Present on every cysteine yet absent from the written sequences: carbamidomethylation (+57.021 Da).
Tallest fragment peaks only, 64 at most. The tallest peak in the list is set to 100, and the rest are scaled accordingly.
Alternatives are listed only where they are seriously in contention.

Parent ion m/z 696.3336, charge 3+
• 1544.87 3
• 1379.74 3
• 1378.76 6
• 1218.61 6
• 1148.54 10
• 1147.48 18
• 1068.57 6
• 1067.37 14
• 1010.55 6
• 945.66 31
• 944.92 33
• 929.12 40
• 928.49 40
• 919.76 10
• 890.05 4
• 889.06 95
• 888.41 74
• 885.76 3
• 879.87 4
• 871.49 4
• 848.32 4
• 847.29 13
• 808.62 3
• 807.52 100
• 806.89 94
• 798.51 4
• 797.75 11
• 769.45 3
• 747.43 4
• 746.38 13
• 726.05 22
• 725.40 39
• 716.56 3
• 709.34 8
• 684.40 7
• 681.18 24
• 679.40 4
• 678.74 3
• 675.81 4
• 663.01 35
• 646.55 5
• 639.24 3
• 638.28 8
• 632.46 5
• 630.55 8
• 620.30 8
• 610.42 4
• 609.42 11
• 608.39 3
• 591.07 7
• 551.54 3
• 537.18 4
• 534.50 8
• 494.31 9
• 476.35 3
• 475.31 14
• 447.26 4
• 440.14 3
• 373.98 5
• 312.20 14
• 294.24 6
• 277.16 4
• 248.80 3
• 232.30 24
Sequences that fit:
1. TPIYYAPTIGYTHDFDGR: 99%
Formula: C97H135N23O29; Calculated mass: 2085.9796 Da; Precursor error: -0.3 ppm; Observed mass: 2085.979 Da; Residues whose order the peaks leave open: P7-T8, F15-D16, G17-R18
Ions assigned: [(232.30, "y2+"), (494.31, "y4+"), (609.42, "y5+"), (746.38, "y6+"), (373.98, "y6++"), (847.29, "y7+"), (1010.55, "y8+"), (1067.37, "y9+"), (534.50, "y9++"), (591.07, "y10++"), (1378.76, "y12+"), (725.40, "y13++"), (806.89, "y14++"), (888.41, "y15++"), (944.92, "y16++"), (630.55, "y16+++"), (663.01, "y17+++"), (312.20, "b3+"), (475.31, "b4+"), (638.28, "b5+"), (709.34, "b6+"), (797.75, "b14++"), (928.49, "b16++"), (632.46, "y11-H2O++"), (716.56, "y13-H2O++"), (294.24, "b3-H2O+"), (620.30, "b5-H2O+"), (919.76, "b16-H2O++"), (639.24, "b5+ iso1"), (747.43, "y6+ iso1"), (848.32, "y7+ iso1"), (1379.74, "y12+ iso1")]

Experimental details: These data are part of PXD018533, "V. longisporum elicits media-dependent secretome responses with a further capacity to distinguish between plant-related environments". Origin (species): Verticillium longisporum. Sample details: strain: Vl43; material: culture supernatant (exoproteome); medium: simulated xylem medium; time: 4 days in test medium after 4 days pre-culture. The proteins underwent trypsin digestion. Instrument: LTQ Orbitrap Velos, CID. MS2 resolution: low (0.5 m/z tolerance).